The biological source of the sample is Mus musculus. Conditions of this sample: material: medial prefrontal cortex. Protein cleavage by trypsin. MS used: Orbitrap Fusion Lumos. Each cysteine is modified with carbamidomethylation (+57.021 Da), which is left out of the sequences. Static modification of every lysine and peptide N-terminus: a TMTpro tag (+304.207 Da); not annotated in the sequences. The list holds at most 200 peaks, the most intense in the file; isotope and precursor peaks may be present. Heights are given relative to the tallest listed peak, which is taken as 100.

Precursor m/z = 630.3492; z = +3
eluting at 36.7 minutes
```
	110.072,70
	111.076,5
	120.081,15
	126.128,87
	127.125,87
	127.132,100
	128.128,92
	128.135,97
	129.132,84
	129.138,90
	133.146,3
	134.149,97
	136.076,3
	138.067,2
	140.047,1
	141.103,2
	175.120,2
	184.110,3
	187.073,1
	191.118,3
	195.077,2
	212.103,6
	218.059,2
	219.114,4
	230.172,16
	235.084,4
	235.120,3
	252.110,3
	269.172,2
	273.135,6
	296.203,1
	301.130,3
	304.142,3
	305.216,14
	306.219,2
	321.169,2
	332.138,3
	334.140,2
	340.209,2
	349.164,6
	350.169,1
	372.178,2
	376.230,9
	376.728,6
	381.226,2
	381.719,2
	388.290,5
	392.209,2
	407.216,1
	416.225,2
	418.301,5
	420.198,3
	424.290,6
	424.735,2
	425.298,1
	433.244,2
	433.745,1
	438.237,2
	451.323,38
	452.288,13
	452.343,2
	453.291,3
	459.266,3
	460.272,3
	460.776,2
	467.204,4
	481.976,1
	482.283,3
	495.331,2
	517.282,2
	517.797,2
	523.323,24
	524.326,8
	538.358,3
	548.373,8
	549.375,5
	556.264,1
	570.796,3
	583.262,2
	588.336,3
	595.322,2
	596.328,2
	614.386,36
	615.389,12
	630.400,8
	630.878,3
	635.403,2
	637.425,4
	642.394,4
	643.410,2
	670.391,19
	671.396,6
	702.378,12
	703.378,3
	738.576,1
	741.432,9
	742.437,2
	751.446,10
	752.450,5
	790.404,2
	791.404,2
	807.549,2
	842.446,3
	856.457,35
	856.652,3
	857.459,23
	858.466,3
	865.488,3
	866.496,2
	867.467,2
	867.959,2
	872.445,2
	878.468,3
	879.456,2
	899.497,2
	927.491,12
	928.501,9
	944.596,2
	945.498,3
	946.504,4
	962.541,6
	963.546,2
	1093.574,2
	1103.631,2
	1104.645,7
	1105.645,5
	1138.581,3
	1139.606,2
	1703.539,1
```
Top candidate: FAFADAPNHYK (99%)
Mods: only the fixed ones
Chemical formula: C77[13C]14H131N17[15N]4O22
Mass error: +6.8 ppm
Share of listed intensity explained: 85%
Bonds covered: 10 of 10
From protein: TBC1 domain family member 22A (Tbc1d22a, Q8R5A6)
Protein positions: 505-515
Protein's organism: Mus musculus
Precursor neutral mass: 1888.026 Da
Stretches of unproven order: none
Fragment matches:
127.132: reporter
134.149: reporter
128.135: reporter
128.128: reporter
129.138: reporter
126.128: reporter
127.125: reporter
129.132: reporter
110.072: imm(H)
451.323: y1
614.386: y2
856.457: b5
523.323: b2
857.459: b5 isotope
670.391: b3
120.081: imm(F)
305.216: tag ion
452.288: b1
927.491: b6
615.389: y2 isotope
751.446: y3
928.501: b6 isotope
376.230: y3++
741.432: b4
524.326: b2 isotope
273.135: internal HY-CO
671.396: b3 isotope
212.103: internal PN
962.541: y5
424.290: a1
349.164: internal PNH
752.450: y3 isotope
111.076: imm(H) isotope
219.114: internal AF
642.394: a3
301.130: internal HY
133.146: reporter
858.466: b5 2nd isotope
136.076: imm(Y)
1138.581: b8
184.110: internal PN-CO
191.118: internal AF-CO
252.110: internal NH
865.488: y4
420.198: internal APNH
453.291: b1 isotope
334.140: internal FAD
963.546: y5 isotope
742.437: b4 isotope
306.219: tag ion isotope
866.496: y4 isotope
433.244: y4++
424.735: y4-NH3++
899.497: a6
495.331: a2
433.745: y4++ isotope
187.073: internal AD
425.298: a1 isotope
350.169: internal PNH isotope
Further peaks fit a co-eluting peptide: APDNPFHGIVSK (3+, m/z 630.70): y2 538.358, b3 588.336, y3 637.425, b4 702.378, b6 946.504